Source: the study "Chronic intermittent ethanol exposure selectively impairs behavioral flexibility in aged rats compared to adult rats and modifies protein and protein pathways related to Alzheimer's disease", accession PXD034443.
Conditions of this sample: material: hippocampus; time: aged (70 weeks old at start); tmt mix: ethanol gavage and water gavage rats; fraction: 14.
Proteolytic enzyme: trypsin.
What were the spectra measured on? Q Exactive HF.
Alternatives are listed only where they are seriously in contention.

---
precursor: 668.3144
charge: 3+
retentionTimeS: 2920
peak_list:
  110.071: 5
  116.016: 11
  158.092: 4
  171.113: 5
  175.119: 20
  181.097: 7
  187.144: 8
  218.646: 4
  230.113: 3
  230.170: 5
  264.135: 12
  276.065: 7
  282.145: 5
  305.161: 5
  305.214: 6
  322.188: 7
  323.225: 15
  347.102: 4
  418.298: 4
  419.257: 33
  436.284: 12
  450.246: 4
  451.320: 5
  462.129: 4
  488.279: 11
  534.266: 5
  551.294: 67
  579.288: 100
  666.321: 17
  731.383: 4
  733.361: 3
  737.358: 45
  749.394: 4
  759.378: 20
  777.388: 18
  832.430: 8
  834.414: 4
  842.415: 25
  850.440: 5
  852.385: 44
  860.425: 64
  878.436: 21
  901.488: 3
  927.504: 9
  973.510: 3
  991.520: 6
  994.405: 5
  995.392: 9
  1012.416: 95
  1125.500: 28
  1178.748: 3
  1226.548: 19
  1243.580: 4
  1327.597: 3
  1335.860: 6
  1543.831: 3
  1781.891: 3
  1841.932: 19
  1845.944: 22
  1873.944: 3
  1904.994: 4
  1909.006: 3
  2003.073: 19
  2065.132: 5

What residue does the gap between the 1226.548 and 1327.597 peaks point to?
The residue matching the gap of 101.049 is threonine (T), residue mass 101.048.

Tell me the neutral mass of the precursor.
The neutral mass is 2001.921 Da, from (m/z − 1.00728) × 3.

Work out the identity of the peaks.
175.119: y1 +R; 322.188: y2 +F; 450.246: y3 +Q; 551.294: y4 +T; 666.321: y5 +D; 737.358: y6 +A; 852.385: y7 +D; 1012.416: y8 +C(cam); 1125.500: y9 +I; 1226.548: y10 +T; 1327.597: y11 +T; 419.257: b1 +(tmtpro)-N; 579.288: b2 +C(cam); 777.388: b4 +PT; 878.436: b5 +T; 991.520: b6 +I; 158.092: y1-NH3; 305.161: y2-NH3; 534.266: y4-NH3; 994.405: y8-H2O; 995.392: y8-NH3; 759.378: b4-H2O; 860.425: b5-H2O; 973.510: b6-H2O; 749.394: a4; 850.440: a5; 230.113: TQ internal; 276.065: C(cam)D internal; 347.102: C(cam)DA internal; 462.129: C(cam)DAD internal; 305.214: tag ion

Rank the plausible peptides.
(tmtpro)-NC(cam)PTTIC(cam)DADTQFR - 0.99